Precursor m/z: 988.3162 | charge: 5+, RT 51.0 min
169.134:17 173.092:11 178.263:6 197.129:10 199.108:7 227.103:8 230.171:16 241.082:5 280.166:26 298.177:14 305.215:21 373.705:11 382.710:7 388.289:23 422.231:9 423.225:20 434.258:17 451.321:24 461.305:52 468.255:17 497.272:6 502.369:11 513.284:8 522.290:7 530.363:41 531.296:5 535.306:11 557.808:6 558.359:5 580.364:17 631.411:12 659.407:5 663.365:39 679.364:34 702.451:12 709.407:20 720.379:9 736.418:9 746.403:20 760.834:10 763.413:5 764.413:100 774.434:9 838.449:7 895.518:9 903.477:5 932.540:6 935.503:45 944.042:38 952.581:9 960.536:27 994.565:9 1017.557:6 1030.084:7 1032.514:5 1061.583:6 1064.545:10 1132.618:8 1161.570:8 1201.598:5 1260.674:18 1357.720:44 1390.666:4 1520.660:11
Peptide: [TMTpro]-ETQTPVTAQPK[TMTpro]EDEEEEDDVATPK[TMTpro]PPVEPEEEK[TMTpro] (confidence 0.99)
Modified residues: a TMTpro tag on the N-terminus, a TMTpro tag on K11, a TMTpro tag on K24 and a TMTpro tag on K33
Formula: C189[13C]28H346N42[15N]8O78
Calculated monoisotopic mass: 4936.5347 Da
Precursor error: +2.0 ppm
Backbone bonds with an ion: 22 of 32
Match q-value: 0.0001
Precursor neutral mass: 4936.545 Da
Order not fixed by the main ion series: P5-V6, E12-D13, E14-D19, P23-K24, P25-V27
Ion assignments:
169.134  int. PV-CO
173.092  int. TA
197.129  int. PV
199.108  int. TP
227.103  int. EP
280.166  int. TPV-H2O
298.177  int. TPV
305.215  whole tag
423.225  int. PPVE
434.258  b1+
451.321  y1+
468.255  y5++
497.272  int. PVTAQ
502.369  int. PK[TMTpro]-CO
530.363  int. PK[TMTpro]
535.306  b2+
580.364  y2+
631.411  int. TPK[TMTpro]
659.407  int. PK[TMTpro]E
663.365  b3+
679.364  y9++
702.451  int. ATPK[TMTpro]
709.407  y3+
736.418  a4+
746.403  b4-H2O+
764.413  b4+
774.434  int. PK[TMTpro]ED
838.449  y4+
895.518  b11++
903.477  int. PK[TMTpro]EDE
932.540  a6+
935.503  y5+
944.042  y11++
952.581  int. PK[TMTpro]PPVE
960.536  b6+
994.565  y12++
1017.557  b13++
1030.084  y13++
1032.514  int. PK[TMTpro]EDEE
1061.583  b7+
1064.545  y6+
1132.618  b8+
1260.674  b9+
1357.720  b10+
1390.666  b19++

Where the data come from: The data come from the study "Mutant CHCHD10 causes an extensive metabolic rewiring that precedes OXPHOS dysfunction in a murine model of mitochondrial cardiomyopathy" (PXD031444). Sampled organism(s): Mus musculus. The study asks how mutant CHCHD10 drives metabolic rewiring and the mitochondrial integrated stress response in the heart before bioenergetic failure. Heart tissue from CHCHD10 knock-in mutant mice and wild-type controls was profiled by proteomics. The sample: material: heart. Protease for the digest: trypsin. Fragmentation: HCD; instrument: Orbitrap Fusion Lumos.